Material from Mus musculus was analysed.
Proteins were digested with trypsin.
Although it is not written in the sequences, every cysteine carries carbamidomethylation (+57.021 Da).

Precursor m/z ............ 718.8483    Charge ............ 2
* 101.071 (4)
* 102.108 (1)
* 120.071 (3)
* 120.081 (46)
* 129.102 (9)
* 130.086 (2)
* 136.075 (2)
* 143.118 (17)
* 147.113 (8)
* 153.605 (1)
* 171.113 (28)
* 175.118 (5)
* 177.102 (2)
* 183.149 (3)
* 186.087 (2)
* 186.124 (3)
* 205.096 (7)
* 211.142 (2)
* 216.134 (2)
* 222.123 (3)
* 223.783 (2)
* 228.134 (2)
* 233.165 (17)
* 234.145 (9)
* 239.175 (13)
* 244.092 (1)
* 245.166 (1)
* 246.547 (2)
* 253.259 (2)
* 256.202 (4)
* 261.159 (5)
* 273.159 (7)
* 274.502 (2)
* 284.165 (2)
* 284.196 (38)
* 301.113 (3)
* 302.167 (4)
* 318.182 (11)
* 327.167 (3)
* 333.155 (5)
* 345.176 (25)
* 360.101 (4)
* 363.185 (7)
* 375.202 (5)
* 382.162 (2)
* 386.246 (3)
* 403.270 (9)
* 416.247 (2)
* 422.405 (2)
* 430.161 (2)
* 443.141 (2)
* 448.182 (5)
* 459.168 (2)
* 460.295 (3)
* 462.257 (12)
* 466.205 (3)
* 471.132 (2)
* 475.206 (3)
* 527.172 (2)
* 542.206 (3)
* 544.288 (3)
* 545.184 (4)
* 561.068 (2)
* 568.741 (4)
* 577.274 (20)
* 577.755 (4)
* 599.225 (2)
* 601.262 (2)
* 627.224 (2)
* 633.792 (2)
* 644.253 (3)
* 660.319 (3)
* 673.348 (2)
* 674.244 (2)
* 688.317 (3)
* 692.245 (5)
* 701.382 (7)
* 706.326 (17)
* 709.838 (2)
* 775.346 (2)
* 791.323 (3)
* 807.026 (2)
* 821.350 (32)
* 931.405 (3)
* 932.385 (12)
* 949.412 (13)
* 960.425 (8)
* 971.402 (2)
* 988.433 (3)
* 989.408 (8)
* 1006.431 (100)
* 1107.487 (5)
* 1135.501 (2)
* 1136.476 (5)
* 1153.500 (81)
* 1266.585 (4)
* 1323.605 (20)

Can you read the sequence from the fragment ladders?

At charge 2+, a precursor m/z of 718.8483 gives a neutral mass of 1435.682 Da.

The y ions, taken from the C-terminus, build up from water plus a proton (19.018):
y1 147.113: +128.095 = K
y2 234.145: +87.032 = S
y3 363.185: +129.040 = a gap consistent with E
y4 462.257: +99.072 = V
y6 706.326: +244.069 = a gap consistent with D + E, or M(+15.99) + P
y7 821.350: +115.024 = D
y8 949.412: +128.062 = Q
y9 1006.431: +57.019 = G
y10 1153.500: +147.069 = F
y11 1266.585: +113.085 = L/I
y12 1323.605: +57.020 = G
What is left from the last y ion to MH+: 113.08 = L/I

Stepping through the b ions from the N-terminus, beginning from a proton (1.007):
b2 171.113: +170.106 = a gap consistent with A + V, or G + L/I
b3 284.196: +113.083 = L/I

Sequence with mass gaps: LGLFGQD[244.069]V[129.040]SK. Mass does not tell L from I, so L stands for either.

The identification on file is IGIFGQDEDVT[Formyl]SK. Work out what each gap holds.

- ED: calculated 244.070, observed 244.069
- T[Formyl]: calculated 129.043, observed 129.040
Its calculated mass is 1435.683 Da, and the precursor gives 1435.682.

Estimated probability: 85%
Assigned peaks:
imm(Q)	101.07
imm(F)	120.08
y_1-18	129.10
y_1-17	130.09
a_2	143.12
y_1	147.11
b_2	171.11
internal FG-28	177.10
internal GQ	186.09
internal FG	205.10
y_2-18	216.13
internal IF-28	233.17
y_2	234.15
internal QD	244.09
a_3	256.20
internal IF	261.16
b_3	284.20
internal GQD	301.11
internal GIF	318.18
internal FGQ	333.16
y_3-18	345.18
internal DED	360.10
y_3	363.19
internal GIFG	375.20
internal FGQD	448.18
internal DEDV	459.17
y_4	462.26
y_8-18^2	466.21
y_8^2	475.21
y_10-17^2	568.74
y_11^2	633.79
y_6-18	688.32
y_6	706.33
precursor-18^2	709.84
y_7	821.35
y_8-18	931.41
y_8-17	932.39
y_8	949.41
y_9-17	989.41
y_9	1006.43
y_10-17	1136.48
y_10	1153.50
y_11	1266.59
y_12	1323.61